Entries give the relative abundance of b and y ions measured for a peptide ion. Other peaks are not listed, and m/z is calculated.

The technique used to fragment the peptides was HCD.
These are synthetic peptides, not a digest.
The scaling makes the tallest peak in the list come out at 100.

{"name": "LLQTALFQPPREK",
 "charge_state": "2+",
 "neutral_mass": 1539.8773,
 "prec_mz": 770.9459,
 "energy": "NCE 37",
 "mz": [147.113, 227.175, 355.234, 432.257, 456.282, 527.319, 529.309, 626.362, 754.421, 901.489, 1014.573, 1085.610, 1186.658, 1314.716, 1427.801],
 "intensity": [3, 16, 9, 4, 4, 7, 12, 100, 24, 53, 40, 35, 43, 16, 2],
 "annotation": ["y1", "b2", "b3", "y3", "b4", "b5", "y4", "y5", "y6", "y7", "y8", "y9", "y10", "y11", "y12"]}

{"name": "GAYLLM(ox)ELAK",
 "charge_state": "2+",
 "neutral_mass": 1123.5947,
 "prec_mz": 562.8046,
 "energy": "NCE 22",
 "mz": [129.066, 147.113, 218.150, 292.129, 331.234, 360.702, 405.213, 417.244, 460.277, 498.775, 518.297, 534.294, 607.312, 665.333, 720.396, 794.375, 833.480, 907.459, 978.496, 996.543],
 "intensity": [7, 10, 20, 63, 3, 1, 32, 7, 8, 92, 12, 2, 41, 4, 100, 3, 52, 10, 7, 15],
 "annotation": ["b2", "y1", "y2", "b3", "y3", "y6++", "b4", "y7++", "y4", "y8++", "b5", "y9++", "y5", "b6", "y6", "b7", "y7", "b8", "b9", "y8"]}

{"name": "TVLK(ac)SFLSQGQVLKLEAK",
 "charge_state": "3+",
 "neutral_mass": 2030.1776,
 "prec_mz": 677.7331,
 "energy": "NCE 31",
 "mz": [147.113, 201.123, 218.150, 314.207, 347.193, 460.277, 493.306, 588.372, 600.851, 657.393, 701.456, 730.927, 774.443, 800.524, 859.496, 916.038, 985.604, 1113.663, 1200.695, 1313.779, 1330.737, 1547.879],
 "intensity": [13, 51, 20, 4, 5, 14, 4, 16, 24, 21, 18, 16, 100, 4, 46, 53, 28, 6, 22, 5, 4, 5],
 "annotation": ["y1", "b2", "y2", "b3", "y3", "y4", "y9++", "y5", "y11++", "y12++", "y6", "y13++", "y14++", "y7", "y15++", "y16++", "y9", "y10", "y11", "y12", "b12", "y14"]}

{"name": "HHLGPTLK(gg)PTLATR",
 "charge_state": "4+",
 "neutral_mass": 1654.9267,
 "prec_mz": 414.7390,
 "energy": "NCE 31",
 "mz": [138.066, 174.106, 175.119, 194.608, 215.115, 223.119, 230.648, 271.645, 275.125, 276.167, 322.169, 329.698, 333.523, 347.204, 378.711, 388.209, 445.231, 450.767, 460.288, 499.780, 507.309, 561.336, 598.830, 606.359, 643.331, 658.388, 756.415, 900.526, 998.553],
 "intensity": [1, 1, 18, 7, 1, 17, 2, 3, 63, 23, 12, 15, 3, 100, 6, 12, 46, 8, 66, 7, 2, 31, 3, 2, 19, 95, 14, 4, 2],
 "annotation": ["b2++", "y3++", "y1", "b3++", "b6+++", "b4++", "y4++", "b5++", "b2", "y2", "b6++", "y6++", "b8+++", "y3", "b7++", "b3", "b4", "y7++", "y4", "b8++", "y8++", "y5", "b10++", "y10++", "b6", "y6", "b7", "y7", "b8"]}

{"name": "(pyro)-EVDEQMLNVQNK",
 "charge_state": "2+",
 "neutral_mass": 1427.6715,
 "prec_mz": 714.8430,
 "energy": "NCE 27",
 "mz": [147.113, 211.108, 261.156, 326.135, 389.214, 455.177, 488.283, 583.236, 602.326, 715.410, 827.360, 846.450, 974.509, 1040.472, 1282.573],
 "intensity": [10, 3, 15, 10, 14, 14, 15, 33, 36, 100, 4, 27, 9, 8, 2],
 "annotation": ["y1", "b2", "y2", "b3", "y3", "b4", "y4", "b5", "y5", "y6", "b7", "y7", "y8", "b9", "b11"]}

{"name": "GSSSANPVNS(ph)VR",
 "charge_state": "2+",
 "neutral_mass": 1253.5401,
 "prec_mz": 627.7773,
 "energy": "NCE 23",
 "mz": [175.119, 274.187, 376.179, 390.162, 433.200, 441.186, 504.205, 512.235, 555.229, 555.751, 599.267, 601.258, 654.297, 700.326, 751.350, 814.369, 865.393, 936.430, 1023.462],
 "intensity": [9, 3, 2, 11, 4, 10, 17, 4, 8, 8, 5, 4, 2, 4, 100, 3, 36, 10, 5],
 "annotation": ["y1", "y2", "y6++", "b5", "y7++", "y3", "b6", "y9++", "y4", "y10++", "y11++", "b7", "y5", "b8", "y6", "b9", "y7", "y8", "y9"]}

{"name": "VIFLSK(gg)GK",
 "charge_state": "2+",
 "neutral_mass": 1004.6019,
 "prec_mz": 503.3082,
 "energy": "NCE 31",
 "mz": [147.113, 204.134, 213.160, 360.228, 397.232, 446.272, 453.774, 533.304, 646.388, 793.457, 906.541],
 "intensity": [2, 4, 29, 8, 4, 11, 1, 40, 28, 100, 6],
 "annotation": ["y1", "y2", "b2", "b3", "y6++", "y3", "y7++", "y4", "y5", "y6", "y7"]}

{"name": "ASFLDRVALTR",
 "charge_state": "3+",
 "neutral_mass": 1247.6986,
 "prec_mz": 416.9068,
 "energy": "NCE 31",
 "mz": [159.076, 175.119, 276.167, 358.232, 389.251, 415.746, 460.288, 472.288, 545.822, 559.356, 589.338, 789.425],
 "intensity": [10, 9, 3, 22, 4, 25, 6, 65, 100, 6, 66, 1],
 "annotation": ["b2", "y1", "y2", "y6++", "y3", "y7++", "y4", "y8++", "y9++", "y5", "y10++", "b7"]}